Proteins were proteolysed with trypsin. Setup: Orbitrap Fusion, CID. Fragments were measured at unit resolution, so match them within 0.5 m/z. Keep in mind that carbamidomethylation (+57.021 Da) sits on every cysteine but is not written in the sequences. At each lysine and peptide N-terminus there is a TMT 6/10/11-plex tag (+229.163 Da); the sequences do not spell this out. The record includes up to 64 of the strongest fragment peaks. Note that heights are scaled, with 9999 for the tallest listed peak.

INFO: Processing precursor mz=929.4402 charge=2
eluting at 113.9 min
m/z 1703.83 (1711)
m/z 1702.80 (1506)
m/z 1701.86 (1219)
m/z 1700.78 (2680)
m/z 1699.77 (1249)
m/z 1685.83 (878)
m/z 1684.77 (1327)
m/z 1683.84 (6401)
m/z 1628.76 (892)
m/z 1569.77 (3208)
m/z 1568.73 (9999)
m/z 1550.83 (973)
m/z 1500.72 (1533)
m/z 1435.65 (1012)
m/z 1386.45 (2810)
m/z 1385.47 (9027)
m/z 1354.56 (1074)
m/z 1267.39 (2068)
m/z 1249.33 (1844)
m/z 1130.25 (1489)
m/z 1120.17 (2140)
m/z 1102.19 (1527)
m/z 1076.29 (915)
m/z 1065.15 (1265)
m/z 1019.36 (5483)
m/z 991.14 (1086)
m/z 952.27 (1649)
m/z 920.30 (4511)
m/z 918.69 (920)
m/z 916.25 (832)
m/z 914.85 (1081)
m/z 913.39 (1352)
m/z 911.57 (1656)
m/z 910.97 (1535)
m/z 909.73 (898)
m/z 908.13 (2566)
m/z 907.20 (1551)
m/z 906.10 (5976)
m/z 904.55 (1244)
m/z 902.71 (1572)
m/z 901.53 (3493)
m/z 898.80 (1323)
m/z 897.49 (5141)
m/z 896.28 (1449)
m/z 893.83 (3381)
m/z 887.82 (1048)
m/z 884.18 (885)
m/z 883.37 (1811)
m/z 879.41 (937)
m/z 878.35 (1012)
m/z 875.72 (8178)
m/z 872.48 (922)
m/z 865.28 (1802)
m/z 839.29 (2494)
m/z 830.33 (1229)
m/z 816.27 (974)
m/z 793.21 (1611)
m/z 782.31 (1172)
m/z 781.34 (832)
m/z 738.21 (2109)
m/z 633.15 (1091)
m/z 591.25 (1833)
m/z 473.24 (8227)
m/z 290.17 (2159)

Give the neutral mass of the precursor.
Neutral mass: 1856.866 Da; formula: (m/z − 1.00728) × 2.

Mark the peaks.
y(2) 290.17, y(5) 591.25, y(6) 738.21, y(7) 839.29, y(8) 952.27, y(11) 1385.47, y(12) 1500.72, b(3) 473.24, b(4) 633.15, b(5) 793.21, b(6) 906.10, b(7) 1019.36, b(9) 1267.39, b(10) 1354.56, b(12) 1568.73, b(13) 1683.84, b(11)-H2O 1435.65, a(6) 878.35, prec-H2O(2+) 920.30, b(6) M+1 907.20, y(11) M+1 1386.45, b(12) M+1 1569.77, b(13) M+1 1684.77

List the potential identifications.
GADCCLLTFSVDDR [0.99]

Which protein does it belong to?
Ras-related protein Rab-9B (RAB9B, Q9NP90), residues 79 to 92.

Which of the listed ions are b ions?
b3, b4, b5, b6, b7, b9, b10, b12 and b13.

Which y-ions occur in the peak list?
y2, y5, y6, y7, y8, y11 and y12.

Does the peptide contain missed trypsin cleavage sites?
No missed cleavages.